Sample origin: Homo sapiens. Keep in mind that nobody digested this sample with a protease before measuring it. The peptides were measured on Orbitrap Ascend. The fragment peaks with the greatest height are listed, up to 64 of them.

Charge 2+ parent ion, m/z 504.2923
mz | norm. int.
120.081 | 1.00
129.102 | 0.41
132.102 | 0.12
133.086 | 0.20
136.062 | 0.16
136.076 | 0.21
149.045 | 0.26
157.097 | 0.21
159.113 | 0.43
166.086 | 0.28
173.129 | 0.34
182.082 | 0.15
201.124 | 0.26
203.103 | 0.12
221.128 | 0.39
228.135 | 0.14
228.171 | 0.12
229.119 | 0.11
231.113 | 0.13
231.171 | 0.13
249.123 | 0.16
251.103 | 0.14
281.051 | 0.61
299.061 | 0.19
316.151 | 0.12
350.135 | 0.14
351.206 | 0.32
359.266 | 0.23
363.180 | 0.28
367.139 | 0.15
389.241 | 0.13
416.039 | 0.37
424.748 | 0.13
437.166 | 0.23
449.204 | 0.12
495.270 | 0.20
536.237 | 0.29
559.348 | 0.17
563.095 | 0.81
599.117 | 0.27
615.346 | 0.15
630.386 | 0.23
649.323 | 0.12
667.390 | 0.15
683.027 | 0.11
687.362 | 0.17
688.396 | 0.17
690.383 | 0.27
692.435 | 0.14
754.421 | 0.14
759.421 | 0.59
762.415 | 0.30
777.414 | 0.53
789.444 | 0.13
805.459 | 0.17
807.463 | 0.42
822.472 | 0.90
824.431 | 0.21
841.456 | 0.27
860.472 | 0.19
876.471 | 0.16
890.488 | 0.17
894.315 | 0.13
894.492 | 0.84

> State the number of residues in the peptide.
Residues: 9.

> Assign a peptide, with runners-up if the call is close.
ISDYAVKIV
Confidence: near certain
Next best: none found

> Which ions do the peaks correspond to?
- Imm-Y, 136.076
- a2, 173.129
- b2, 201.124
- y2, 231.171
- b3, 316.151
- DYA internal, 350.135
- y3, 359.266
- SDYA internal, 437.166
- b6, 649.323
- y6, 692.435
- b7, 777.414
- y7-H2O, 789.444
- y7, 807.463
- y8, 894.492
Likely co-fragmented peptide: FTEAGLKEL (2+, m/z 504.27): y1 132.102, b2 249.123, y3 389.241, b4 449.204, y5 559.348, y6 630.386, y7 759.421, y8 860.472